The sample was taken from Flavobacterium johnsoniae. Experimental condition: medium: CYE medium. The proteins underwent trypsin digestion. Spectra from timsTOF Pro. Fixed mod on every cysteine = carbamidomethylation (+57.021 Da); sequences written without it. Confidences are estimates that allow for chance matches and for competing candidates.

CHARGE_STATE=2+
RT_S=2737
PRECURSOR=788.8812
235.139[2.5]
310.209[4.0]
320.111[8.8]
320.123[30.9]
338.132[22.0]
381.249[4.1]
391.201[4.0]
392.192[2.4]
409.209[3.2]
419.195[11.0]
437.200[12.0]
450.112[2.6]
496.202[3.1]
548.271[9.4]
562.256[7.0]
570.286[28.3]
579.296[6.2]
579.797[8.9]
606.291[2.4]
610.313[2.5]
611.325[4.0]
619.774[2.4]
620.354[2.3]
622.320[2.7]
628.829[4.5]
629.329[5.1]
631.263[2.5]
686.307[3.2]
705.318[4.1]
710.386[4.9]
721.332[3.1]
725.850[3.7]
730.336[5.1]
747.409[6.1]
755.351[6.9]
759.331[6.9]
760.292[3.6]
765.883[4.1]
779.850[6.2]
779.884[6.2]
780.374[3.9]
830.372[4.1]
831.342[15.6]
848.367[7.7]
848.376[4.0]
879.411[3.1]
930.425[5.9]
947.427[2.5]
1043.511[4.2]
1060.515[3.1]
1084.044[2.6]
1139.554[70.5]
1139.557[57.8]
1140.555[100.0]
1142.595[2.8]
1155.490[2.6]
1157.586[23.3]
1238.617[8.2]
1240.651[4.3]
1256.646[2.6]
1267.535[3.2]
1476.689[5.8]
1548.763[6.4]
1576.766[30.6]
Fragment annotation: no assignments
Matches: none found
Measured neutral mass: 1575.748 Da